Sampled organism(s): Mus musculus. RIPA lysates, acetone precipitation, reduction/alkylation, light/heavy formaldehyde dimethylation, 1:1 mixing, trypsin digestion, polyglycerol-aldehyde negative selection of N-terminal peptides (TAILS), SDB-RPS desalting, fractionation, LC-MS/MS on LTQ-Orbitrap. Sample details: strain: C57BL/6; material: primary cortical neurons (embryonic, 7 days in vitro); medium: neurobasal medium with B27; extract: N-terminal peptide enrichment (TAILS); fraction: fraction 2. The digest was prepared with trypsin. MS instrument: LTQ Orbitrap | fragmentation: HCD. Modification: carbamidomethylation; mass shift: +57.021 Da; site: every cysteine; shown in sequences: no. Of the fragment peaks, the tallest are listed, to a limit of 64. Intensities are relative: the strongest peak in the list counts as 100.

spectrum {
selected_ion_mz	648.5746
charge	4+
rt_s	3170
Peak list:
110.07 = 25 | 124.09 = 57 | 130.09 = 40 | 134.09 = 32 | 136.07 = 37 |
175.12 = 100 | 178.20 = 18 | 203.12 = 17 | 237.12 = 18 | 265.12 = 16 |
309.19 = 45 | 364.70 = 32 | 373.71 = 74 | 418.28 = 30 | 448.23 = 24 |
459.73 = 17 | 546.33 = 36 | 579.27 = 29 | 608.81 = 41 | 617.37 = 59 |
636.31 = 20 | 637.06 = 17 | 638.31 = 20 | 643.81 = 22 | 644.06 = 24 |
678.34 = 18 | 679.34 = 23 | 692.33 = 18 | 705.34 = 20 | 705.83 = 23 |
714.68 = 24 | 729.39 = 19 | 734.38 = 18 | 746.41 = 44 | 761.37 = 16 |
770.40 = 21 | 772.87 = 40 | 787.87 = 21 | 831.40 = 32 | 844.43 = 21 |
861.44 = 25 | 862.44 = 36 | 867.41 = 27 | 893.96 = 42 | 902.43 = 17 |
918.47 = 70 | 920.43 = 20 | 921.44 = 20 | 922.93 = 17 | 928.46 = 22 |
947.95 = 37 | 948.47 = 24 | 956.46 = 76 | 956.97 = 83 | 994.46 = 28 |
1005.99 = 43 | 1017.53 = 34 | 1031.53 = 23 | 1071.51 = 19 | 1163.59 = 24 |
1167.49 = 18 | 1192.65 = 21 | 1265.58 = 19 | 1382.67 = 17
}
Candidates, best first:
* [+28.0313]-HQGVMVGMGQK[+28.0313]DSYVGDEAQSK[+28.0313]R - 0.90
Modified residues: dimethylation on the N-terminus, dimethylation on K11 and dimethylation on K22
Formula: C109H179N33O36S2
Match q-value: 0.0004
Fragment ions:
175.12: y1
418.28: y3
546.33: y4
617.37: y5
309.19: y5^2
746.41: y6
373.71: y6^2
861.44: y7
918.47: y8
459.73: y8^2
1017.53: y9
1382.67: y12
862.44: y15^2
956.46: y17^2
1005.99: y18^2
1071.51: y19^2
714.68: y19^3
787.87: b14^2
729.39: y6-NH3
364.70: y6-H2O^2
761.37: y13-NH3^2
947.95: y17-NH3^2
644.06: p-H2O^4
110.07: imm(H)
136.07: imm(Y)